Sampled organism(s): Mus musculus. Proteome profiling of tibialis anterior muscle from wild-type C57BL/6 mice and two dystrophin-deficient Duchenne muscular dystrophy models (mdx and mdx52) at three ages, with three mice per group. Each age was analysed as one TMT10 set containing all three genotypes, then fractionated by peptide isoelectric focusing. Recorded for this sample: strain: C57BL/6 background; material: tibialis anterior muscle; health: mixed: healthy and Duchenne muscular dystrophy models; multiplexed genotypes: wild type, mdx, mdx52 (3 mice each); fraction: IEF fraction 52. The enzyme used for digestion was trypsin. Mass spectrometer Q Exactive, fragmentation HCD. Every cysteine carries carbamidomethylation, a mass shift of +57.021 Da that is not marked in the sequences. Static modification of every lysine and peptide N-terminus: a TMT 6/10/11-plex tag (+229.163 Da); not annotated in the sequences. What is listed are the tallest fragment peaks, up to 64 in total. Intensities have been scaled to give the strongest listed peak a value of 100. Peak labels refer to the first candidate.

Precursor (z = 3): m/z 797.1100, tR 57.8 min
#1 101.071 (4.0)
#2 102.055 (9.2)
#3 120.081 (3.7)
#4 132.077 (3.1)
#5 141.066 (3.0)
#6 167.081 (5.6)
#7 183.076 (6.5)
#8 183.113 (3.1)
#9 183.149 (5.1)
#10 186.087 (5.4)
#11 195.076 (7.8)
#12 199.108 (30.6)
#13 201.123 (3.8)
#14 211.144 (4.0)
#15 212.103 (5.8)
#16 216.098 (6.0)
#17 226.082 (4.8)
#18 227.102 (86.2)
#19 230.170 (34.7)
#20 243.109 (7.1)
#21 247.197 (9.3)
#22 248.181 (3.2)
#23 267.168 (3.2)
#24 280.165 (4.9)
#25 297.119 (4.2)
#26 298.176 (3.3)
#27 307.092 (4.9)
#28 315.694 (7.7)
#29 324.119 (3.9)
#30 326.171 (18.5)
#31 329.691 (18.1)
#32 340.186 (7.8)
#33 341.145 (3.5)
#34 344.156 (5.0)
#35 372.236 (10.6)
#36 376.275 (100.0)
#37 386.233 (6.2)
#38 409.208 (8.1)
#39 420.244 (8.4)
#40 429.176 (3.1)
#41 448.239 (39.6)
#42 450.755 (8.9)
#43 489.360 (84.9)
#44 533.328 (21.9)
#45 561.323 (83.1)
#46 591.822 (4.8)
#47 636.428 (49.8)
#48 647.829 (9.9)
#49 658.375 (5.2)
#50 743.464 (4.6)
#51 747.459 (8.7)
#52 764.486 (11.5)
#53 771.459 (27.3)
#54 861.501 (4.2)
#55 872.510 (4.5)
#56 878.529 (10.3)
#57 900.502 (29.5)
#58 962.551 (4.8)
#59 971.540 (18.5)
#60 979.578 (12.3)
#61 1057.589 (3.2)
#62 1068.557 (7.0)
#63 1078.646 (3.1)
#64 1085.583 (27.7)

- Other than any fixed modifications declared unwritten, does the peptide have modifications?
  Yes, the peptide has dioxidation on W1.

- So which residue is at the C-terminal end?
  That is lysine (K).

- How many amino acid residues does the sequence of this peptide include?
  The peptide has 16 residues.

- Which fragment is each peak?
  376.275 is y1 +K | 489.360 is y2 +L | 636.428 is y3 +F | 764.486 is y4 +Q | 878.529 is y5 +N | 979.578 is y6 +T | 1078.646 is y7 +V | 448.239 is b1 +W[+31.9898] | 561.323 is b2 +L | 658.375 is b3 +P | 771.459 is b4 +L | 900.502 is b5 +E | 971.540 is b6 +A | 1085.583 is b7 +N | 747.459 is y4-NH3 | 861.501 is y5-NH3 | 962.551 is y6-NH3 | 1068.557 is b7-NH3 | 420.244 is a1 | 533.328 is a2 | 743.464 is a4 | 872.510 is a5 | 1057.589 is a7 | 183.113 is internal-VT-H2O | 183.149 is internal-LP-CO | 186.087 is internal-AN | 199.108 is internal-PE-CO | 201.123 is internal-VT | 211.144 is internal-LP | 212.103 is internal-NP | 216.098 is internal-TN | 227.102 is internal-PE | 243.109 is internal-NQ | 326.171 is internal-PEV | 340.186 is internal-PLE | 341.145 is internal-NPE | 344.156 is internal-TNQ | 101.071 is immonium Q | 102.055 is immonium E | 120.081 is immonium F | 230.170 is intact tag

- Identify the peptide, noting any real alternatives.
  W[+31.9898]LPLEANPEVTNQFLK
Probability correct: 90%